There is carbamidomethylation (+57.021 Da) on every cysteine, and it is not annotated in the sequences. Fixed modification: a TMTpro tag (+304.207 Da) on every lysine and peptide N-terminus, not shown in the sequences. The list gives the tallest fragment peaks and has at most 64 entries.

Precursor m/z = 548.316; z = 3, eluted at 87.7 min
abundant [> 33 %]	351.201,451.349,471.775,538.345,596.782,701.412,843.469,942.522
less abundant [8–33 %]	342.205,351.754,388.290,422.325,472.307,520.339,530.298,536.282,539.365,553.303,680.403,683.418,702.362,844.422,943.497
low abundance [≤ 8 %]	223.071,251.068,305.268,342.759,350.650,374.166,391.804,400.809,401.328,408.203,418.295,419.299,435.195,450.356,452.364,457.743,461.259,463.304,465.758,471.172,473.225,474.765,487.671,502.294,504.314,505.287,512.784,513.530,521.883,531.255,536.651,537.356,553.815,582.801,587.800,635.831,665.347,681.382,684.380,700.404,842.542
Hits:
1) FLDYVYSK: 99%
Modified residues: only the fixed ones
Molecular formula: C67[13C]14H121N11[15N]4O20
Calculated mass: 1641.9263 Da
Bonds covered: 4 of 7
Protein match: Putative secreted solute-binding protein (KY5_3679c, A0A291QB37)
Protein positions: 327-334
Taxon: Streptomyces formicae
Order taken from the database: F1-D3, S7-K8
Fragment ions: [(538.35, "y2"), (942.52, "b5"), (701.41, "y3"), (351.20, "y3^2"), (843.47, "b4"), (342.21, "y3-H2O^2"), (683.42, "y3-H2O"), (520.34, "y2-H2O"), (680.40, "b3"), (537.36, "a2"), (684.38, "y3-NH3"), (587.80, "y7-NH3^2")]

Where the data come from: Taxonomy: Streptomyces formicae. The sample: material: whole-cell biomass; medium: SFM agar; time: 5 days growth. Enzyme: trypsin. Setup: Orbitrap Eclipse, CID.